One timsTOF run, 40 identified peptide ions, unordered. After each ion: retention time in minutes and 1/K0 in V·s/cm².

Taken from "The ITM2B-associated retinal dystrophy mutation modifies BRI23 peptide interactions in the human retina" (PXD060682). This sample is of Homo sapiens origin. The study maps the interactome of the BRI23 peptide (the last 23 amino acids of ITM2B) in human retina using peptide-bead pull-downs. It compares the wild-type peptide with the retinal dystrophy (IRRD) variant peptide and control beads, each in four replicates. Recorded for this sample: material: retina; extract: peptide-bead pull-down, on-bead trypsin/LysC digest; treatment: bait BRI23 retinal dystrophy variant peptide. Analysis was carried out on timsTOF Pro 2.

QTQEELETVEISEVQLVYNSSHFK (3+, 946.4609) RT 41.0 min; 1/K0 = 1.189
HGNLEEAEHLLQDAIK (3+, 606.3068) RT 35.3 min; 1/K0 = 0.929
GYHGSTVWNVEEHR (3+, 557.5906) RT 15.2 min; 1/K0 = 0.854
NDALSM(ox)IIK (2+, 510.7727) RT 32.0 min; 1/K0 = 0.852
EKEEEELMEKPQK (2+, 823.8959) RT 9.7 min; 1/K0 = 1.073
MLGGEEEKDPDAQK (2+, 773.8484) RT 8.5 min; 1/K0 = 1.020
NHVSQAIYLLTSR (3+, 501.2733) RT 32.2 min; 1/K0 = 0.804
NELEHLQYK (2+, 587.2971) RT 14.8 min; 1/K0 = 0.929
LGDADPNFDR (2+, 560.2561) RT 13.9 min; 1/K0 = 0.889
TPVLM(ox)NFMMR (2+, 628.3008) RT 39.3 min; 1/K0 = 0.916
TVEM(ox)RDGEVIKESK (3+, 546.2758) RT 10.3 min; 1/K0 = 0.827
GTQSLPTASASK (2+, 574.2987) RT 9.4 min; 1/K0 = 0.883
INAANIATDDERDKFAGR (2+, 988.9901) RT 17.4 min; 1/K0 = 1.205
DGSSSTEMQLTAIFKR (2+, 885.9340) RT 35.0 min; 1/K0 = 1.130
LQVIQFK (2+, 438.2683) RT 26.0 min; 1/K0 = 0.775
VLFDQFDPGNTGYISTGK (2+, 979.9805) RT 34.8 min; 1/K0 = 1.174
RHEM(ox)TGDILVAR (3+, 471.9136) RT 15.2 min; 1/K0 = 0.786
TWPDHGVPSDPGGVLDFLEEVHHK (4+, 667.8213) RT 40.0 min; 1/K0 = 0.965
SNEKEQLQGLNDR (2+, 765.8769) RT 11.0 min; 1/K0 = 1.025
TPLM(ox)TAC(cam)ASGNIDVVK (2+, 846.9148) RT 32.1 min; 1/K0 = 1.103
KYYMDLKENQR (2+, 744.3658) RT 12.2 min; 1/K0 = 1.048
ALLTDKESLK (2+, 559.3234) RT 13.9 min; 1/K0 = 0.897
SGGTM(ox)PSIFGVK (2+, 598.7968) RT 31.7 min; 1/K0 = 0.917
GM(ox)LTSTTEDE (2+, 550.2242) RT 9.2 min; 1/K0 = 0.854
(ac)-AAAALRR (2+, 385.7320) RT 12.0 min; 1/K0 = 0.750
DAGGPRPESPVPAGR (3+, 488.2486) RT 11.2 min; 1/K0 = 0.821
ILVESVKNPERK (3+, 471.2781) RT 11.1 min; 1/K0 = 0.774
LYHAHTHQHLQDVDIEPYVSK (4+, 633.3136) RT 17.9 min; 1/K0 = 0.937
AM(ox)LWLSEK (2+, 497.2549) RT 30.9 min; 1/K0 = 0.850
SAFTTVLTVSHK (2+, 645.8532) RT 24.9 min; 1/K0 = 0.991
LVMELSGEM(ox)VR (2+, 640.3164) RT 30.6 min; 1/K0 = 0.946
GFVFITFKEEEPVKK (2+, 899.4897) RT 31.7 min; 1/K0 = 1.193
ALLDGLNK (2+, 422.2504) RT 21.2 min; 1/K0 = 0.773
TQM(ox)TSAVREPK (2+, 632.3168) RT 8.6 min; 1/K0 = 0.966
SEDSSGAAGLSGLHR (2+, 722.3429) RT 13.2 min; 1/K0 = 1.064
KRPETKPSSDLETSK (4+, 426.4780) RT 5.4 min; 1/K0 = 0.762
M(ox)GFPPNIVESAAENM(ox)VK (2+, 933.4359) RT 40.9 min; 1/K0 = 1.164
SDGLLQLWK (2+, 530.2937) RT 36.8 min; 1/K0 = 0.856
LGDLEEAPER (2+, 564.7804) RT 14.2 min; 1/K0 = 0.904
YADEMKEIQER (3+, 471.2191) RT 14.1 min; 1/K0 = 0.797